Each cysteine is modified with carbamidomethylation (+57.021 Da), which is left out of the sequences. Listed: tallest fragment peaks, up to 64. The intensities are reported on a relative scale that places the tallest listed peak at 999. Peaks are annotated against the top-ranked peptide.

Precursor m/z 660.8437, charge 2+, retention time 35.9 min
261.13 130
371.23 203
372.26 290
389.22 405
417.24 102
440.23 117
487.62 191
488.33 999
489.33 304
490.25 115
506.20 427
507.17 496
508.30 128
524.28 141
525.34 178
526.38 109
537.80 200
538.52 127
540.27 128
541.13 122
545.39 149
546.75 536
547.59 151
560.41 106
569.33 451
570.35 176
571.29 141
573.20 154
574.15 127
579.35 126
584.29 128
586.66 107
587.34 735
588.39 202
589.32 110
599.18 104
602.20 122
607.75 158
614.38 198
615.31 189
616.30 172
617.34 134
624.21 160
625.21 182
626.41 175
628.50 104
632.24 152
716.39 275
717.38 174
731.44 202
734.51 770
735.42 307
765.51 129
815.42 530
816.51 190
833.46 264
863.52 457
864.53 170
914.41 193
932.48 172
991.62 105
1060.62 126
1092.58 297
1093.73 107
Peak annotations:
261.13  y2 +NK
389.22  y3 +Q
488.33  y4 +V
734.51  y6 +FV
863.52  y7 +E
991.62  y8 +Q
1092.58  y9 +T
546.75  y9 2+
833.46  b7
932.48  b8 +V
1060.62  b9 +Q
371.23  y3-H2O
372.26  y3-NH3
440.23  b4-H2O
569.33  b5-H2O
716.39  b6-H2O
815.42  b7-H2O
914.41  b8-H2O
587.34  y5 or b5
489.33  y4 iso1
570.35  b5-H2O iso1
735.42  y6 iso1
816.51  b7-H2O iso1
864.53  y7 iso1
1093.73  y9 iso1
First choice: EVTQEFVVQNK [very high]
PTMs: none
Elemental formula: C58H93N15O20
Error: +0.5 ppm
Cleavages seen: 7 of 10
Observed mass: 1319.673 Da
Residues whose order the peaks leave open: E1-V2, F6-V7, N10-K11

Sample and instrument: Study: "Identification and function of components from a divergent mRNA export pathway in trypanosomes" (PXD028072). The biological material was derived from Trypanosoma cruzi Dm28c. Experimental condition: strain: Dm28c; genotype: wild type. Proteins were cut into peptides with trypsin. Analysis was carried out on LTQ Orbitrap XL ETD. Expect fragment mass errors of up to 0.5 m/z.